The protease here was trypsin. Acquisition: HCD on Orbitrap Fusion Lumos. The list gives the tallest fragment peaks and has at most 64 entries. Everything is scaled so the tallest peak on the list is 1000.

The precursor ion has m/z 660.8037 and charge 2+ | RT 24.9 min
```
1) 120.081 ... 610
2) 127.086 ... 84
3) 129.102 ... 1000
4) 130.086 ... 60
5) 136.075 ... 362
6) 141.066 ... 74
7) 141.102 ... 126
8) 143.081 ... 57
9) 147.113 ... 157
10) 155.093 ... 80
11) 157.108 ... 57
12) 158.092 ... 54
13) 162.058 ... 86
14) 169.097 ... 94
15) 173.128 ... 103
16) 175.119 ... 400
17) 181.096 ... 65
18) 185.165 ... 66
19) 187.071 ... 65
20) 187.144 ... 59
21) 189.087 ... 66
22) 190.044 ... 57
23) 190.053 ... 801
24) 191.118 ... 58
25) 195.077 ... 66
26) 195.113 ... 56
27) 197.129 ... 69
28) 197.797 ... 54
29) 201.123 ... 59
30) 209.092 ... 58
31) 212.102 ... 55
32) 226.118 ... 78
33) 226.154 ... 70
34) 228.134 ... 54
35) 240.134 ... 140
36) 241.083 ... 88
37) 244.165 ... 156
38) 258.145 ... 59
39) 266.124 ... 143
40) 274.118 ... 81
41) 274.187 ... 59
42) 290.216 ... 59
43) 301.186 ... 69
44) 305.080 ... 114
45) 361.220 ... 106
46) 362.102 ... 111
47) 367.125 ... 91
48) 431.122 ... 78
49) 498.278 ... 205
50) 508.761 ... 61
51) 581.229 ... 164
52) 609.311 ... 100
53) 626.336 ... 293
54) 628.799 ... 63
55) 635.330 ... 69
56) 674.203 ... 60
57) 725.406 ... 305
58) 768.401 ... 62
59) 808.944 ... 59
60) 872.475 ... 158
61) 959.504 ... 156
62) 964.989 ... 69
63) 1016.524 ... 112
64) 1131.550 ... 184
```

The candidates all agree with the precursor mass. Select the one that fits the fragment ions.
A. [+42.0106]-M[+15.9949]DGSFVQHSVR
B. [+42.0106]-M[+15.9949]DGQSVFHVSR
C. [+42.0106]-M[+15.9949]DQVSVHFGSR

The answer is A.

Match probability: 99%
Ions assigned:
ion	m/z
imm(F)	120.081
y1-H2O	157.108
y1-NH3	158.092
a1	162.058
y1	175.119
b1	190.053
internal VQ	228.134
b2-CH4SO	241.083
internal QH	266.124
y2	274.187
b2	305.080
y3	361.220
b3	362.102
b4-H2O	431.122
y4	498.278
y5-NH3	609.311
y5	626.336
p-CH4SO(2+)	628.799
y6	725.406
y7	872.475
y8	959.504
y9	1016.524
y10	1131.550